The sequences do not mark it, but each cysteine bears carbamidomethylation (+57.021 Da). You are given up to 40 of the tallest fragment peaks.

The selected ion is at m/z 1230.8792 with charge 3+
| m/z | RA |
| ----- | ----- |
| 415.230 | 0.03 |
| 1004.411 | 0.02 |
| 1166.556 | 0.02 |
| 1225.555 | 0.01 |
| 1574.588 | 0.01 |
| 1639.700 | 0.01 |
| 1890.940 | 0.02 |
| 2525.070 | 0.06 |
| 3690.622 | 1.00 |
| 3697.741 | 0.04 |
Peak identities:
mz,ion
415.230,y5
1004.411,y10
2525.070,y24
1166.556,b11
1890.940,b19
3690.622,prec
Proposed peptide: GFGHSGVFTIYPAGTTSPIQVYCDMGCEDQPGGGK (low)
Observed mass: 3689.616 Da

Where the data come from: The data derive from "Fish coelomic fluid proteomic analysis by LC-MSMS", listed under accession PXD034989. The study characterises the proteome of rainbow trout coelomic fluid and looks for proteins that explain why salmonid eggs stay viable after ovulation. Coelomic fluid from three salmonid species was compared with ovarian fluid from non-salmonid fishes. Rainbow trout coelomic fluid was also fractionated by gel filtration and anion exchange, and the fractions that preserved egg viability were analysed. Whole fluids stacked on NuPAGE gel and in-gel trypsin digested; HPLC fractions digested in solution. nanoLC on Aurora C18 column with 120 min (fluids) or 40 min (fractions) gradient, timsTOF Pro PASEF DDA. The proteins underwent trypsin digestion. MS instrument: timsTOF Pro.